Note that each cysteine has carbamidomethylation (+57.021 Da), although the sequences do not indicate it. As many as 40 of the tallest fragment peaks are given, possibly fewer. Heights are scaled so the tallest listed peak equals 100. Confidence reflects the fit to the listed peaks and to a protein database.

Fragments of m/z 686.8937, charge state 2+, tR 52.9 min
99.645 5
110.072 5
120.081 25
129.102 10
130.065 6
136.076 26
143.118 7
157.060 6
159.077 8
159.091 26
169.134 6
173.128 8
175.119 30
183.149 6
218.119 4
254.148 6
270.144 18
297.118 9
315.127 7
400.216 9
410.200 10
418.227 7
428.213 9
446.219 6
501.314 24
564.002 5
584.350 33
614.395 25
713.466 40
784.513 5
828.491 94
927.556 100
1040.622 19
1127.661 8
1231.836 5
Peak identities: 175.119 y_1, 501.314 y_4, 614.395 y_5, 713.466 y_6, 828.491 y_7, 927.556 y_8, 1127.661 y_10, 159.077 b_2, 446.219 b_5, 315.127 b_4-H2O, 428.213 b_5-H2O, 418.227 a_5
Shortlist:
#1 ASSSLVDVINVLR (99%)
Elemental formula: C59H105N17O20
Theoretical neutral mass: 1371.7722 Da
Error: +0.5 ppm
Explained intensity: 58%
From protein: cAMP-dependent protein kinase (TGGT1_209985, S7VXT1)
Precursor neutral mass: 1371.773 Da

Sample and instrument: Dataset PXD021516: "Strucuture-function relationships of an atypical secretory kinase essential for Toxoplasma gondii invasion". Species: Toxoplasma gondii GT1. The digest was prepared with trypsin. MS used: Q Exactive Plus.